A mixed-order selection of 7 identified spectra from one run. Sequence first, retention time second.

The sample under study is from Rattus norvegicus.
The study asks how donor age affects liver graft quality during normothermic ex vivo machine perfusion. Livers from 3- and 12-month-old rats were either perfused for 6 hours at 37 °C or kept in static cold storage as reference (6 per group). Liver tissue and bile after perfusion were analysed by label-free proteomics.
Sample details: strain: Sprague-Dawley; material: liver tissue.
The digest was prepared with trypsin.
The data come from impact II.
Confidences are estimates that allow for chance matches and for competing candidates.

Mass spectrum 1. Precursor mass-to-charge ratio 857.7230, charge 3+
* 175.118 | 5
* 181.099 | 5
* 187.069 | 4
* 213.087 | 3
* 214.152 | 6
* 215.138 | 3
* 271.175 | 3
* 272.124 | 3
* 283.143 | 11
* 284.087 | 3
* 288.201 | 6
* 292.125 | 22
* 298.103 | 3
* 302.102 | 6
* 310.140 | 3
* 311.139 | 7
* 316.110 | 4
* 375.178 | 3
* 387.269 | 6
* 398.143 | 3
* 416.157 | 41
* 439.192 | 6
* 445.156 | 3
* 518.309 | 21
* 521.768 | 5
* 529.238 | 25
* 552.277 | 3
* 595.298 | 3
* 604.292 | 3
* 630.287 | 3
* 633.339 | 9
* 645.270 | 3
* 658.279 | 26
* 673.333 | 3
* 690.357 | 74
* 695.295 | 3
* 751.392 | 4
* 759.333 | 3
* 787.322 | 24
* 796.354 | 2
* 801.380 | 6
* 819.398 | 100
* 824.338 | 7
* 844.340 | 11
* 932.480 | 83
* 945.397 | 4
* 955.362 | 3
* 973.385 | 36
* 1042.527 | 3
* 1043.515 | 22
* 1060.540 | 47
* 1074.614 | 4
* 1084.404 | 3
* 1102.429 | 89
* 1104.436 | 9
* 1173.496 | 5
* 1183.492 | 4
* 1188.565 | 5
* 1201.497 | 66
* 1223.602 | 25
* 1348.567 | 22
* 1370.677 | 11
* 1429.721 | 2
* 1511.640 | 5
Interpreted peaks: 175.118 is y1 +R | 288.201 is y2 +L | 387.269 is y3 +V | 518.309 is y4 +M | 633.339 is y5 +D | 690.357 is y6 +G | 819.398 is y7 +E | 932.480 is y8 +L | 1060.540 is y9 +Q | 1223.602 is y10 +Y | 1370.677 is y11 +F | 416.157 is b3 +DYH | 529.238 is b4 +I | 658.279 is b5 +E | 787.322 is b6 +E | 844.340 is b7 +G | 973.385 is b8 +E | 1102.429 is b9 +E | 1201.497 is b10 +V | 1348.567 is b11 +F | 271.175 is y2-NH3 | 673.333 is y6-NH3 | 801.380 is y7-H2O | 1042.527 is y9-H2O | 1043.515 is y9-NH3 | 521.768 is y9-H2O^2+ | 398.143 is b3-H2O | 1183.492 is b10-H2O | 630.287 is a5 | 1173.496 is a10 | 187.069 is int EG | 283.143 is int FY-CO | 292.125 is int YQ | 298.103 is int EEG-H2O | 311.139 is int FY | 316.110 is int EEG | 439.192 is int FYQ | 445.156 is int EEGE | 552.277 is int FYQL
Ranking: {"DYHIEEGEEVFYQLEGDMVLR": 0.99}
tR = 95.3 min

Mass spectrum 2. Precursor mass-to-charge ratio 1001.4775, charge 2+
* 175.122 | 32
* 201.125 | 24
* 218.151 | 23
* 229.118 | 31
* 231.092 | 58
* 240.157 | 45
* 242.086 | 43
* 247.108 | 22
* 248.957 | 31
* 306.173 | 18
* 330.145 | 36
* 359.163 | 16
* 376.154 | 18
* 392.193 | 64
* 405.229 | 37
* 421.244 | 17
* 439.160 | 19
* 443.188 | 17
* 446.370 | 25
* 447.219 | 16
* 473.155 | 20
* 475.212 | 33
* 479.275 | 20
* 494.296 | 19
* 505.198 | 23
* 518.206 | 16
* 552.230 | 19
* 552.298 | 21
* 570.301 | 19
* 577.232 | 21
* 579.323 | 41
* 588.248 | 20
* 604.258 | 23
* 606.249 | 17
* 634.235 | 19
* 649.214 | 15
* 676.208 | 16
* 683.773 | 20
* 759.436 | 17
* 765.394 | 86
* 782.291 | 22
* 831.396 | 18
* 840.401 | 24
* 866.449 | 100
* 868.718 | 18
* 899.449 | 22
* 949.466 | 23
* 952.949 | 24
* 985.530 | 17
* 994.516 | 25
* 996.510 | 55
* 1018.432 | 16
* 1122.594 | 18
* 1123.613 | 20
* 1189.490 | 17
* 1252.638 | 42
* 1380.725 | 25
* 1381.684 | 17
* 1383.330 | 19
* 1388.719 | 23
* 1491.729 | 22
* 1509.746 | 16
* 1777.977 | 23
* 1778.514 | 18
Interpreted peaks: 175.122 is y1 +R | 579.323 is y5 | 765.394 is y6 +W | 866.449 is y7 +T | 994.516 is y8 +Q | 1122.594 is y9 +K | 1509.746 is y12 +EEE | 229.118 is b2 +VE | 1491.729 is y12-H2O | 475.212 is b4-H2O | 604.258 is b5-H2O | 201.125 is a2
Ranking: {"VEYTEEEKQTWGTVFR": 0.99}
tR = 57.3 min

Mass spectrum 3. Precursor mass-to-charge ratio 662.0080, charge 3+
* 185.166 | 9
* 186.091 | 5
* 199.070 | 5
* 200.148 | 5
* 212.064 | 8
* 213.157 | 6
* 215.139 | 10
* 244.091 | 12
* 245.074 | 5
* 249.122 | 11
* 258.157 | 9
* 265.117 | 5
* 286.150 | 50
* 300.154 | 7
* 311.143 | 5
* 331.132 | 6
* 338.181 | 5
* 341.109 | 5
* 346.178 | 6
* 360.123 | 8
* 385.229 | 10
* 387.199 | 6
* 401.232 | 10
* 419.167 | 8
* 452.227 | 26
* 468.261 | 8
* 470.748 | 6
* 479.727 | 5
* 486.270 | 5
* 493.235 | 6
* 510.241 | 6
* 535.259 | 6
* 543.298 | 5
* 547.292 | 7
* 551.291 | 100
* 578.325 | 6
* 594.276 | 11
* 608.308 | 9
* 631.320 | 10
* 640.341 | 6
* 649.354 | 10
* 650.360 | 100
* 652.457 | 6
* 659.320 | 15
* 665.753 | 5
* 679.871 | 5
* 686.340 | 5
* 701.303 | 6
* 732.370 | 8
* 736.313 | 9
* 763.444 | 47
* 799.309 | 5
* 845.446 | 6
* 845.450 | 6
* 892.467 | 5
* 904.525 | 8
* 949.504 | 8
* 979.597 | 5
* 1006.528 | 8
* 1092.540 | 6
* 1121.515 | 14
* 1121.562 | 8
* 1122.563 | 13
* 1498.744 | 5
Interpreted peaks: 338.181 is y2 +YR | 452.227 is y3 +N | 551.291 is y4 +V | 650.360 is y5 +V | 763.444 is y6 +L | 949.504 is y8 +GE | 1006.528 is y9 +G | 1121.562 is y10 +D | 1498.744 is y13 +YTL | 286.150 is b2 +VW | 385.229 is b3 +V | 486.270 is b4 +T | 1092.540 is b10 | 468.261 is b4-H2O | 631.320 is b5-H2O | 732.370 is b6-H2O | 845.450 is b7-H2O | 258.157 is a2 | 185.166 is int LV-CO | 213.157 is int LV | 215.139 is int TL | 244.091 is int GGE | 265.117 is int TY | 300.154 is int GEL | 387.199 is int WVT
Ranking: {"VWVTYTLDGGELVVNYR": 0.99}
tR = 83.2 min

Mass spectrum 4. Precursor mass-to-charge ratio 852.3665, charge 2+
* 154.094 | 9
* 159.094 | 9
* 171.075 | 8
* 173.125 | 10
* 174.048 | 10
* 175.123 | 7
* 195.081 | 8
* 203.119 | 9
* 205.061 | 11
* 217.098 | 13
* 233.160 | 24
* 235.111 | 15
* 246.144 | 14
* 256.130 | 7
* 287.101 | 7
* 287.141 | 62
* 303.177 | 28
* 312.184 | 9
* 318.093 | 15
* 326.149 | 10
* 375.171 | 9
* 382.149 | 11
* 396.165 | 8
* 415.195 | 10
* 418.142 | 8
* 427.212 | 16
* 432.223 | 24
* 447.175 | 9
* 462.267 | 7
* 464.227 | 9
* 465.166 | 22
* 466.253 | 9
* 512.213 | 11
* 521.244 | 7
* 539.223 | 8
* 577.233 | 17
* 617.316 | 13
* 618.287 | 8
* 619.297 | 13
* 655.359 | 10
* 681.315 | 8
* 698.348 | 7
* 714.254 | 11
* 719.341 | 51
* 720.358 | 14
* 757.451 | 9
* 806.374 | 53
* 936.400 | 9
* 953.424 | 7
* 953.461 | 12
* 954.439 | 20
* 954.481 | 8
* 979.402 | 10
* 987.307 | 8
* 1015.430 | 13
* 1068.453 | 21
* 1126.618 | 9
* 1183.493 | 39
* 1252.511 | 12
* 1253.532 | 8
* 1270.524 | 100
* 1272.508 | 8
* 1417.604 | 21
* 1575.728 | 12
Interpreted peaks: 303.177 is y2 +QR | 432.223 is y3 +E | 618.287 is y4 +W | 719.341 is y5 +T | 806.374 is y6 +S | 953.461 is y7 +F | 1068.453 is y8 +D | 1183.493 is y9 +D | 1270.524 is y10 +S | 1417.604 is y11 +F | 287.141 is b2 +(ac)-ML | 521.244 is b4 +FS | 1272.508 is b10 | 415.195 is y3-NH3 | 936.400 is y7-NH3 | 1252.511 is y10-H2O | 318.093 is int SDD | 159.094 is imm. W
Ranking: {"(ac)-MLFSDDFSTWEQR": 0.99}
tR = 98.9 min

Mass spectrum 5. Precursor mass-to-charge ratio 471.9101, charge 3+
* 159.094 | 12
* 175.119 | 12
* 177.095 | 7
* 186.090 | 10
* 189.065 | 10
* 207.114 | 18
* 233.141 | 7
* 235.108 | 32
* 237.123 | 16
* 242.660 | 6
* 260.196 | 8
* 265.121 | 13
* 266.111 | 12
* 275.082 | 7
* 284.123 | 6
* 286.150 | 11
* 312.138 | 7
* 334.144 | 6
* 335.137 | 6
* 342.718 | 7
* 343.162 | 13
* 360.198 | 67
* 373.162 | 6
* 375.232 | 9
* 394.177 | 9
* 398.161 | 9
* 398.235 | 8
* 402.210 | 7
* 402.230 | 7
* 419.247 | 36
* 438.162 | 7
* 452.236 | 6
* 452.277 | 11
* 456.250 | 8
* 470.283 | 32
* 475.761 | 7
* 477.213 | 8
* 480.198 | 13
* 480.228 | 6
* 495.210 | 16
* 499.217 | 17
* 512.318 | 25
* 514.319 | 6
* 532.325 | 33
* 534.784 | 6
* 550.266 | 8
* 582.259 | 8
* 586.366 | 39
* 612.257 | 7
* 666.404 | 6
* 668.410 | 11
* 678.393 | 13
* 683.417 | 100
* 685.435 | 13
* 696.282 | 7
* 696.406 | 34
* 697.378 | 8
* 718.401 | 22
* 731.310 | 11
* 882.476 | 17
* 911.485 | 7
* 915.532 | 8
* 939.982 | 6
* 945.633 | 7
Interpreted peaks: 175.119 is y1 +R | 360.198 is y3 +GQ | 586.366 is y5 +LL | 683.417 is y6 +P | 235.108 is b2 +SF | 499.217 is b4 +YT | 731.310 is b6 +MT | 286.150 is y2-NH3 | 207.114 is a2 | 334.144 is int TMT
Ranking: {"SFYTMTPLLGQR": 0.99}
tR = 70.1 min

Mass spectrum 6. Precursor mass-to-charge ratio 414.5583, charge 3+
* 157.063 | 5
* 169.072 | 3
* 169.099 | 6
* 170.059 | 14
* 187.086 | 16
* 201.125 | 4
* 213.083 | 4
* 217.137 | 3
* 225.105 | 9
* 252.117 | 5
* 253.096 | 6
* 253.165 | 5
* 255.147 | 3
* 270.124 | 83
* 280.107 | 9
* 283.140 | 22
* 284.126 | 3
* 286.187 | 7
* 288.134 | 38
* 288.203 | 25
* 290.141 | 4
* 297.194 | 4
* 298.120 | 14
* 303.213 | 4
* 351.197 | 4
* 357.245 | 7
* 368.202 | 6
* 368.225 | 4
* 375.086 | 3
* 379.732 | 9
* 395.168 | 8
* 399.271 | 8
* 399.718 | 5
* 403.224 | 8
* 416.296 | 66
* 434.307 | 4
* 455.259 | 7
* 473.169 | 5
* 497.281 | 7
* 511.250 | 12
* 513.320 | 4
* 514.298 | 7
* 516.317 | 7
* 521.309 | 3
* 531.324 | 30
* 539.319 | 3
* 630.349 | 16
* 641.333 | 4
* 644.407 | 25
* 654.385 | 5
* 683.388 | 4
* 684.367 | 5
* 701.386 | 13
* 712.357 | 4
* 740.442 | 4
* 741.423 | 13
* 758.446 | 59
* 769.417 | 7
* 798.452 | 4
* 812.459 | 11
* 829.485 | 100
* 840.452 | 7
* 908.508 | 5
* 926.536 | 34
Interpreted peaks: 303.213 is y2 +RK | 416.296 is y3 +L | 531.324 is y4 +D | 644.407 is y5 +L | 758.446 is y6 +N | 379.732 is y6^2+ | 829.485 is y7 +A | 926.536 is y8 +P | 286.187 is y2-NH3 | 399.271 is y3-NH3 | 514.298 is y4-NH3 | 740.442 is y6-H2O | 741.423 is y6-NH3 | 812.459 is y7-NH3 | 455.259 is y8-NH3^2+ | 298.120 is b2-H2O | 395.168 is b3-H2O | 288.134 is a2 | 283.140 is int PAN | 511.250 is int PANLD
Ranking: {"EWPANLDLRK": 0.99}
tR = 47.2 min

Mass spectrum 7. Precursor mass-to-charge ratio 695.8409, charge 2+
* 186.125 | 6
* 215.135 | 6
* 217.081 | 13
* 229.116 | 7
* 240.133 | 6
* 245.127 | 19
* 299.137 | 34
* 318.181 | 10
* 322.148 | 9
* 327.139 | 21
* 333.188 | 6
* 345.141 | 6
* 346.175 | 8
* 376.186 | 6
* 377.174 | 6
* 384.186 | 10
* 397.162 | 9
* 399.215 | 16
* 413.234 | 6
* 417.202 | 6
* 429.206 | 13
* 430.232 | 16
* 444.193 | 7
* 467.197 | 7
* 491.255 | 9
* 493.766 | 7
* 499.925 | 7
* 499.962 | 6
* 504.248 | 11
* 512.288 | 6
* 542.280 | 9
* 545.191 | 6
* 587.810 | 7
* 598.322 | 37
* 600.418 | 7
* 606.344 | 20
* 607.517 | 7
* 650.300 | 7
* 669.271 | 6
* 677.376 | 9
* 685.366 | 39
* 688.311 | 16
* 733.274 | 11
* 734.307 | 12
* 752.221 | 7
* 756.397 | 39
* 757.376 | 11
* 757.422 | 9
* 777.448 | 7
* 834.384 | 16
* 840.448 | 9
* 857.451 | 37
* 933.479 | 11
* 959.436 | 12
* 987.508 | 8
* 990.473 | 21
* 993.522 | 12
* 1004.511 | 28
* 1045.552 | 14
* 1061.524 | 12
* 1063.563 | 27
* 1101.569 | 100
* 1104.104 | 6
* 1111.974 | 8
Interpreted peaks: 333.188 is y3 +GTR | 598.322 is y6 +PAP | 685.366 is y7 +S | 756.397 is y8 +A | 857.451 is y9 +T | 1004.511 is y10 +F | 1101.569 is y11 +P | 987.508 is y10-NH3 | 542.280 is y11-H2O^2+ | 688.311 is b7-H2O | 346.175 is int PFT | 504.248 is int PFTAS
Ranking: {"SAMPFTASPAPGTR": 0.99}
tR = 44.4 min